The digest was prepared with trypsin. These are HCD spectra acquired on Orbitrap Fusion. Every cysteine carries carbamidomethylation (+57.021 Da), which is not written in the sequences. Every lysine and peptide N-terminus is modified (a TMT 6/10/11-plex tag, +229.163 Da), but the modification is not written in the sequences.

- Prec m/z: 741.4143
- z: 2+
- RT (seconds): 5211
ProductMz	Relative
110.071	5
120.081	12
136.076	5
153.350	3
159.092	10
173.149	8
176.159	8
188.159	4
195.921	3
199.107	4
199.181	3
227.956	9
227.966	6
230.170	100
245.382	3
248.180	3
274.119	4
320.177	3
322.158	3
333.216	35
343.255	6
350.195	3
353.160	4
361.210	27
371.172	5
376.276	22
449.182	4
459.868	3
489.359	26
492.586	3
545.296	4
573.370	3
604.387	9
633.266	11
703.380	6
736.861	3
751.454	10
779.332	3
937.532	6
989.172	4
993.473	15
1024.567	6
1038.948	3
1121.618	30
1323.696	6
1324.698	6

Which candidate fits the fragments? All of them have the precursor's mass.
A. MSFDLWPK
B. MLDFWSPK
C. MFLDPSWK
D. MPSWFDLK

MPSWFDLK, candidate D.

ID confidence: very strong
Interpreted peaks:
120.081  imm(F)
159.092  imm(W)
230.170  cleaved tag
274.119  SW internal
333.216  a1
353.160  PSW-H2O internal
361.210  b1
371.172  PSW internal
376.276  y1
449.182  WFD internal
489.359  y2
545.296  b3
604.387  y3
633.266  PSWFD internal
751.454  y4
937.532  y5
993.473  b6
1024.567  y6
1121.618  y7